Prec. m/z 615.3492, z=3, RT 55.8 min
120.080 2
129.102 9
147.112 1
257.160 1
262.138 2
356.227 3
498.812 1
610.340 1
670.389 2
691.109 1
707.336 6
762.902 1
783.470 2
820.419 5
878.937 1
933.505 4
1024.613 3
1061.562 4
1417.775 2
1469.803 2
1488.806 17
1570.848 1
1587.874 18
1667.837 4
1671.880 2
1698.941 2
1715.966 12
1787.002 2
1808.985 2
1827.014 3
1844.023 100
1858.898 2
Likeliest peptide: GAKVADKIQLISNMLDK
Est. probability: 99%
Lower-ranked matches: -
PTMs: none
Elemental formula: C80H142N22O25S
Precursor error: +1.1 ppm
Backbone bonds with an ion: 13 of 16
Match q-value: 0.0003
Source protein: Phosphoglycerate kinase 1 (PGK1, Q3T0P6)
Location: 214-230
Neutral mass: 1843.026 Da
Order taken from the database: D6-K7, S12-M14
Peak identities: 120.080 -> b3-H2O 2+, 129.102 -> y1-H2O, 147.112 -> y1, 257.160 -> b3, 262.138 -> y2, 356.227 -> b4, 670.389 -> b7, 707.336 -> y6, 783.470 -> b8, 820.419 -> y7, 933.505 -> y8, 1024.613 -> b10, 1061.562 -> y9, 1417.775 -> y12, 1469.803 -> b14, 1488.806 -> y13, 1570.848 -> y14-NH3, 1587.874 -> y14, 1698.941 -> y15-NH3, 1715.966 -> y15, 1787.002 -> y16, 1844.023 -> p

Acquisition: The material is from Bos taurus. Cell lysis, BoLA-I depletion then BoLA-DR immunoaffinity capture (ILA-21), acid elution, RP-HPLC fractionation with odd/even pooling; nanoLC-MS/MS on PepMap C18, HCD top20 on Orbitrap Fusion Lumos or Q Exactive HF-X. Protease treatment was omitted before the peptides were measured.